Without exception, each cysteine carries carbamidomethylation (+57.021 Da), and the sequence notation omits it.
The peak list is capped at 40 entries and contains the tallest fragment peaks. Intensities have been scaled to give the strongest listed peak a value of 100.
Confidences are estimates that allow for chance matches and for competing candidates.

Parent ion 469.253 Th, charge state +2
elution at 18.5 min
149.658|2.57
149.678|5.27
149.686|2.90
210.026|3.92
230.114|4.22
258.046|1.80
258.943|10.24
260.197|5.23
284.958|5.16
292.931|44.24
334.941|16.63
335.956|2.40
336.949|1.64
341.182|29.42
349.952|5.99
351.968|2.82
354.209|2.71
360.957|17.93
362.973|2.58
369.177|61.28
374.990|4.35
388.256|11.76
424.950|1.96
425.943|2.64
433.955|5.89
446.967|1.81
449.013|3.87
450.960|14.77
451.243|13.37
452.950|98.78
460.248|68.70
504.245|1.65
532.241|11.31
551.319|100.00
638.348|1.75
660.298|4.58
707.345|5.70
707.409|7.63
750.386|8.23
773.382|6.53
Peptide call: ETGVYQLK
Confidence in the match: secure, 98%
Modified residues: none
Share of listed intensity explained: 46%
Backbone bonds with an ion: 4 of 7
Stretches of unproven order: E1-T2, G3-V4, L7-K8
Marked peaks:
mz,ion
260.20,y2
354.21,y6²⁺
369.18,b4-H2O
388.26,y3
460.25,prec-H2O²⁺
532.24,b5-H2O
551.32,y4
660.30,b6-H2O
707.41,y6
773.38,b7-H2O

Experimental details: Sample origin: Staphylococcus aureus. Activity-based protein profiling was used to find active retaining glycosidases in methicillin-resistant Staphylococcus aureus as possible drug targets. Live USA300 JE2 cells were labelled with a cocktail of three biotinylated glycosidase probes or with DMSO vehicle, in three biological replicates, and the probe-bound proteins were enriched on streptavidin and identified by LC-MS/MS. Candidate enzymes were then tested by CRISPRi silencing for growth, biofilm formation and virulence. Sample conditions: strain: USA300 JE2; material: cells; medium: tryptic soy agar with 100 mM MgCl2; time: 24 h growth; extract: streptavidin enrichment of probe-labelled proteins. The protease here was trypsin. Instrument: LTQ Orbitrap (fragmentation by CID).